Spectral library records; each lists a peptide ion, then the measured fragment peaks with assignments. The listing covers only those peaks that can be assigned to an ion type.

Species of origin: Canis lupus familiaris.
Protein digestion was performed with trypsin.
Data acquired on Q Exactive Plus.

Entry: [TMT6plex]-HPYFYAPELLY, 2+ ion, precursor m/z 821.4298
{110.072, 8} imm. H
{120.081, 31} imm. F
{136.076, 54} imm. Y
{182.081, 14} y1
{230.170, 42} cleaved tag
{295.164, 13} y2
{298.140, 16} internal-APE
{339.234, 20} a1
{340.187, 65} internal-PEL
{367.229, 100} b1
{408.192, 9} internal-PYF
{453.272, 6} internal-PELL
{469.242, 49} b5^2+
{504.761, 39} b6^2+
{599.350, 7} a3
{617.808, 19} b8^2+
{627.345, 29} b3
{746.417, 14} a4
{774.414, 47} b4
{909.481, 14} a5
{937.476, 45} b5
{980.519, 11} a6
{1008.513, 79} b6
{1234.615, 18} b8
Chance of being right: 0.99